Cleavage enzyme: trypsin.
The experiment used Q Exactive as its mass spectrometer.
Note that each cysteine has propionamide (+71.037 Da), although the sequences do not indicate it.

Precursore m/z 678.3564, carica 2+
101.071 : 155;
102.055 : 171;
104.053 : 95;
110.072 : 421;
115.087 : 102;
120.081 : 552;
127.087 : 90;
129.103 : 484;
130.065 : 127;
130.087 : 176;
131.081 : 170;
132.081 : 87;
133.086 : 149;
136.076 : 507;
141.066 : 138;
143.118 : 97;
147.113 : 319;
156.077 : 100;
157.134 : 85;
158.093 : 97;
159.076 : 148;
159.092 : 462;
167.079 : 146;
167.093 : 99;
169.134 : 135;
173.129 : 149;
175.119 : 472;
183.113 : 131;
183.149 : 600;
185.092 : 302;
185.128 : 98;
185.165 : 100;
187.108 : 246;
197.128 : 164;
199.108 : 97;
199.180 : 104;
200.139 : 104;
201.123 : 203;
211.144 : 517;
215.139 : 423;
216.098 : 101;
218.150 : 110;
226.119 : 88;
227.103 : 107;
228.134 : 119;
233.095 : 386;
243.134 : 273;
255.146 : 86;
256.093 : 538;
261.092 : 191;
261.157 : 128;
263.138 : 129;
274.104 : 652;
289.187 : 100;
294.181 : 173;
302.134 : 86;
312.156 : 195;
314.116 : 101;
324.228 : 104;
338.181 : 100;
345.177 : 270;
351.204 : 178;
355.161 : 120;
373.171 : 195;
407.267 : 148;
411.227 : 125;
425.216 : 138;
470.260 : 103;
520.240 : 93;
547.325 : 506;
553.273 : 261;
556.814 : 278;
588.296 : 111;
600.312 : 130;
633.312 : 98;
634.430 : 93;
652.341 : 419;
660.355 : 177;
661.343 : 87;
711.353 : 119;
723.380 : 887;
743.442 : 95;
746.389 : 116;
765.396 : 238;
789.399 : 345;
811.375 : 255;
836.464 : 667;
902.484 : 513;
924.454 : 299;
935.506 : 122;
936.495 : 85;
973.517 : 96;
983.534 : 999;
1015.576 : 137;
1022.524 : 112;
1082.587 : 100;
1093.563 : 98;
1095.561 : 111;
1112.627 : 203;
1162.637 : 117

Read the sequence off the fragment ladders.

The neutral mass of the precursor (m/z 678.3564, 2+) is 1354.698 Da.

y ions: C-terminus first, starting mass water plus a proton (19.018):
y1 175.119: +156.101 = R
y2 338.181: +163.062 = Y
y3 425.216: +87.035 = S
y4 553.273: +128.057 = Q
y5 652.341: +99.068 = V
y6 723.380: +71.039 = A
y7 836.464: +113.084 = L/I
y8 983.534: +147.070 = F
From the final y ion to the whole peptide (MH+): 372.17 = perhaps W + W

Beginning at a proton (1.007), read the b ions from the N-terminus:
b2 159.076: +158.069 = a gap, perhaps A + S, or G + T
b3 274.104: +115.028 = D
b4 373.171: +99.067 = V
b5 520.240: +147.069 = F

That gives [158.069 Da]DVFLAVQSYR; these steps do not settle the rest. I and L are not distinguished.

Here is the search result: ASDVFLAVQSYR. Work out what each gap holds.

AS weighs 158.069, for the gap of 158.069.
Peptide mass: 1354.688 Da (calculated).

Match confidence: 90%
Explained peaks: 175.119 y1+, 338.181 y2+, 425.216 y3+, 553.273 y4+, 652.341 y5+, 723.380 y6+, 836.464 y7+, 983.534 y8+, 159.076 b2+, 274.104 b3+, 373.171 b4+, 520.240 b5+, 158.093 y1-NH3+, 141.066 b2-H2O+, 256.093 b3-H2O+, 355.161 b4-H2O+, 131.081 a2+, 345.177 a4+, 302.134 internal SDV, 101.071 imm. Q, 120.081 imm. F, 136.076 imm. Y
Probable second peptide in the scan: LEPLIEEEIAAK/2 at m/z 677.88, with 147.113 y1+, 218.150 y2+, 243.134 b2+, 289.187 y3+, 660.355 y6+, 789.399 y7+, 902.484 y8+, 1112.627 y10+